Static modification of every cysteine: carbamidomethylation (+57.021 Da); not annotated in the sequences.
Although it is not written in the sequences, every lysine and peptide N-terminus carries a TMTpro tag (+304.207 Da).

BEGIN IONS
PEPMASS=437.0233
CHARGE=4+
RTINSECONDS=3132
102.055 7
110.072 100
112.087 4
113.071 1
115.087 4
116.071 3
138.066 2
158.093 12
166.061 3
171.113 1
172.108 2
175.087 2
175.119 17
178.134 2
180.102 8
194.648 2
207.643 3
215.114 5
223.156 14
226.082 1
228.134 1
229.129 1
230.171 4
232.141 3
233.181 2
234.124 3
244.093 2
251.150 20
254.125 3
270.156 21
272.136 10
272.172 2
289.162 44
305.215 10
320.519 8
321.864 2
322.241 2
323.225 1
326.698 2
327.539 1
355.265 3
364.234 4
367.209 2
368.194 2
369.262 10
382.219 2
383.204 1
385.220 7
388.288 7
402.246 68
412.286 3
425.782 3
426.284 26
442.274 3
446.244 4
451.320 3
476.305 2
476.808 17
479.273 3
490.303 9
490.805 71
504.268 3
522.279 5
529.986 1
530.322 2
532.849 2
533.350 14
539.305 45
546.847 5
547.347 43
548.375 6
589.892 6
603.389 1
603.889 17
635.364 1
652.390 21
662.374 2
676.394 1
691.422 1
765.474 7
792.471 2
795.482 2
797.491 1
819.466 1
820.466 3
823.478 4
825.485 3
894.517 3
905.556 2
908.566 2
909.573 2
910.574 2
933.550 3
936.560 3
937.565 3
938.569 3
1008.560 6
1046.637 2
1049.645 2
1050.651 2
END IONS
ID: KNELLHLGGR
P(correct): 99%
PTMs: only the fixed ones | Chemical formula: C65[13C]14H135N19[15N]4O20 | Monoisotopic mass: 1744.0605 Da | Precursor mass error: +2.1 ppm | Explained intensity: 75% | Backbone bonds with an ion: 9 of 9 | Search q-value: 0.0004 | From protein: Superkiller complex protein 3 (SKIC3, Q6PGP7) | Location: 755-764 | Protein's organism: Homo sapiens | Neutral mass: 1744.064 Da
Ions assigned: 175.12 y1; 232.14 y2; 289.16 y3; 402.25 y4; 539.31 y5; 270.16 y5^2; 652.39 y6; 326.70 y6^2; 765.47 y7; 894.52 y8; 1008.56 y9; 369.26 b1^2; 426.28 b2^2; 490.81 b3^2; 547.35 b4^2; 603.89 b5^2; 158.09 y1-NH3; 215.11 y2-NH3; 272.14 y3-NH3; 385.22 y4-NH3; 522.28 y5-NH3; 635.36 y6-NH3; 171.11 int. LG; 223.16 int. LH-CO; 226.08 int. NE-H2O; 228.13 int. LGG; 244.09 int. NE; 251.15 int. LH; 364.23 int. LLH; 102.06 imm. E; 110.07 imm. H; 112.09 imm. R-NH3; 305.22 cleaved tag

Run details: Host proteins cross-linked to influenza A haemagglutinin were knocked down by siRNA in A549 cells, and the effect on the host proteome and on haemagglutinin glycosylation after infection was measured. Full proteome and glycopeptide-enriched samples were TMT-labelled, pooled and pre-fractionated before LC-MS/MS; these runs are full-proteome fractions of one TMT set. Experimental condition: organism: Homo sapiens; influenza A virus; strain: A549; material: cells; fraction: F13. Proteolytic enzyme: trypsin. Dissociation method: HCD.